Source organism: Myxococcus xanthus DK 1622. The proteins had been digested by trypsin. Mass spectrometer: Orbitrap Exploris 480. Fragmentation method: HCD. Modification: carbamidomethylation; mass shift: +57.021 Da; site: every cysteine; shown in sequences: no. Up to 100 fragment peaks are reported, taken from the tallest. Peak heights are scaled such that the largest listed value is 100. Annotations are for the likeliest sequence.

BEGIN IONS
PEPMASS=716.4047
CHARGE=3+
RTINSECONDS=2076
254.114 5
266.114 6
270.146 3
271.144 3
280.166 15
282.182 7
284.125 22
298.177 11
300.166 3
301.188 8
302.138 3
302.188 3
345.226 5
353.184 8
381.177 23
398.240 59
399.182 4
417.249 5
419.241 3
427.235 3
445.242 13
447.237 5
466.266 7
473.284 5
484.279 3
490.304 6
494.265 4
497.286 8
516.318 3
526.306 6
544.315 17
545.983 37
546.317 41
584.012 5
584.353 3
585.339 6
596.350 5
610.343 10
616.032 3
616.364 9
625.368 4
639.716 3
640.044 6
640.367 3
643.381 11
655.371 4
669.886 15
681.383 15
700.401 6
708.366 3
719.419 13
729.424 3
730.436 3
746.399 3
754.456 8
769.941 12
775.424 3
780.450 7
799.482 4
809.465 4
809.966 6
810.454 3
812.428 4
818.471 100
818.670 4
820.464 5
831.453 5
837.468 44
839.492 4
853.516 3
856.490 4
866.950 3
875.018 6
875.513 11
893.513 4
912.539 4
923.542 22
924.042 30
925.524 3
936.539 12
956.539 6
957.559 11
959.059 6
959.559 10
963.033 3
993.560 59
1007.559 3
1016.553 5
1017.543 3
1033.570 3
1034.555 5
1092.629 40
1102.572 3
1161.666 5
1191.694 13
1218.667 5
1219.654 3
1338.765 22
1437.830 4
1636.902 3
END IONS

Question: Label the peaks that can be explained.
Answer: 270.146 = internal TAP, 280.166 = internal PTV-H2O, 282.182 = internal APL, 284.125 = b3-H2O, 298.177 = internal PTV, 302.138 = b3, 345.226 = y3, 381.177 = b4-H2O, 399.182 = b4, 419.241 = y8++, 445.242 = internal PTVF, 473.284 = y4, 494.265 = b5-H2O, 497.286 = y10++, 544.315 = internal PTVFV, 596.350 = y12++, 610.343 = y5, 616.032 = y18+++, 643.381 = internal PTVFVV, 669.886 = y13++, 681.383 = y6, 719.419 = y14++, 769.941 = y15++, 780.450 = y7, 809.465 = y16-H2O++, 809.966 = y16-NH3++, 818.471 = y16++, 837.468 = y8, 875.018 = y17++, 875.513 = y17++ iso1, 923.542 = y18++, 924.042 = y18++ iso1, 936.539 = y9, 959.059 = y19++, 959.559 = y19++ iso1, 993.560 = y10, 1092.629 = y11, 1191.694 = y12, 1338.765 = y13, 1437.830 = y14

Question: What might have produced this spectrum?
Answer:
#1 ETAPLPTVFVVGVGVAHQGLR, probability 0.99